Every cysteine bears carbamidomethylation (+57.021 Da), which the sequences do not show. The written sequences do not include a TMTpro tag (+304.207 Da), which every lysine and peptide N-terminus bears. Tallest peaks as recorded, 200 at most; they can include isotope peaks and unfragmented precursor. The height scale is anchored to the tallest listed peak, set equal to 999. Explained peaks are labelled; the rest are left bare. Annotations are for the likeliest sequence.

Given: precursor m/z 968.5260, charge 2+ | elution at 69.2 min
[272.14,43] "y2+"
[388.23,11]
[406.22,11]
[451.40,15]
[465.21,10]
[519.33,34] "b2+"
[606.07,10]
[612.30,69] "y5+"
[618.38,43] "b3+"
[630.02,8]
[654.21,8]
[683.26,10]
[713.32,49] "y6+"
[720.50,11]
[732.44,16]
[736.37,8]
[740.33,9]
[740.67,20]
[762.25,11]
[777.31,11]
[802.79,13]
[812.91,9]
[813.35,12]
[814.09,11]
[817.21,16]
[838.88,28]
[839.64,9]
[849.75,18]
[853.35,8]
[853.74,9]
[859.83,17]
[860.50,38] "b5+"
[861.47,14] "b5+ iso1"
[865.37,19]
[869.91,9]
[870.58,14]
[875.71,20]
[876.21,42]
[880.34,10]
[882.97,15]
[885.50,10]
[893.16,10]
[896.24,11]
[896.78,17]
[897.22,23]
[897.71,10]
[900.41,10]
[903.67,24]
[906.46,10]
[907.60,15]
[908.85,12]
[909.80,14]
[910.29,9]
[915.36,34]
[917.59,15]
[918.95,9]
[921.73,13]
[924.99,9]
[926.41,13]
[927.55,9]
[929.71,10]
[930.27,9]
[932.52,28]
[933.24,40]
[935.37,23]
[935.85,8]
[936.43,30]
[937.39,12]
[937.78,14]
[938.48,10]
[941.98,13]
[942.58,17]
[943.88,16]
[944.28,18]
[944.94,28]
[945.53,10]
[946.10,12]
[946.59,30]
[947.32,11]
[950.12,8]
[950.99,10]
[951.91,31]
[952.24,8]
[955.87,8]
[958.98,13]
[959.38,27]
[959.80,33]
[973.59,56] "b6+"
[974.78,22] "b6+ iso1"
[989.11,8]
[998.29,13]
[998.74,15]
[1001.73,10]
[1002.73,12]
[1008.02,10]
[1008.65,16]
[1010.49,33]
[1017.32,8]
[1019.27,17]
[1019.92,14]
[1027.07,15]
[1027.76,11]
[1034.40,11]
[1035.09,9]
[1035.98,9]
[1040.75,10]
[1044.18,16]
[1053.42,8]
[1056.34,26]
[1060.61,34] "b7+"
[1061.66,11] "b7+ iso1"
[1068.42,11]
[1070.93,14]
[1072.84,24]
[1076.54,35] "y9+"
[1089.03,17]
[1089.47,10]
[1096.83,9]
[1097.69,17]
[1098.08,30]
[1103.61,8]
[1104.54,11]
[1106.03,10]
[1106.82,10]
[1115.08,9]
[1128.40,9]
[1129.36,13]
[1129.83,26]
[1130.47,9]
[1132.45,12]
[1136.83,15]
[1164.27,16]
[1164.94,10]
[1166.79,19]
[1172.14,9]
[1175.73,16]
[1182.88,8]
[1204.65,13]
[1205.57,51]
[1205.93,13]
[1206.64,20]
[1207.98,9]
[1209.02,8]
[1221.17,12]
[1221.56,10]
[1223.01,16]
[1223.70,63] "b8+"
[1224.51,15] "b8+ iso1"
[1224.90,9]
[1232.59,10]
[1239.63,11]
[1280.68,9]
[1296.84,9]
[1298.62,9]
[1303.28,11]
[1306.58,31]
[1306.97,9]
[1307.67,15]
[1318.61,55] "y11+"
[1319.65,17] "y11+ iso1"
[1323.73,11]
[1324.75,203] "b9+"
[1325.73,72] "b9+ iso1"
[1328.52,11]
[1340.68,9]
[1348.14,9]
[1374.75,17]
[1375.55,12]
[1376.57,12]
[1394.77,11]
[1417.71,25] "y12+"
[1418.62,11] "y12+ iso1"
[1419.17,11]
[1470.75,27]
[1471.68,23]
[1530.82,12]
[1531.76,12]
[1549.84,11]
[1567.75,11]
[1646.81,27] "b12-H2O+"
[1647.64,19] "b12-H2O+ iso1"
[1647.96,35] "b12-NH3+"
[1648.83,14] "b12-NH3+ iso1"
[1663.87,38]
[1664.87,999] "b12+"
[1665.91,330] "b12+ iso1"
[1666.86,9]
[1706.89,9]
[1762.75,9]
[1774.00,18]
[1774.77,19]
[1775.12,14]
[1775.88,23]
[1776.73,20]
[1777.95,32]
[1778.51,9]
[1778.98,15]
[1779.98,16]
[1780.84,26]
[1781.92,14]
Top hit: TIVNQISYTPQDPR
How sure: 99%
Error: -0.6 ppm
Observed mass: 1935.037 Da
Order not shown by the fragments: T1-I2, N4-Q5, P10-D12, P13-R14

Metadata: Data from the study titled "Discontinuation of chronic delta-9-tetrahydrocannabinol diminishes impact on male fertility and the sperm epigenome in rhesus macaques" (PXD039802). Sample: Macaca mulatta. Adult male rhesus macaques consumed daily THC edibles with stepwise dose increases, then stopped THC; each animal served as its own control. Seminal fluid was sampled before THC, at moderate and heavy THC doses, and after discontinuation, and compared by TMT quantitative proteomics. Sample details: run type: fraction series; material: seminal fluid; mixed conditions: pre-THC, moderate THC, heavy THC and post-discontinuation samples plus pooled reference. The proteins were cleaved with trypsin. Instrument of acquisition: Orbitrap Fusion. Expect fragment mass errors of up to 0.5 m/z.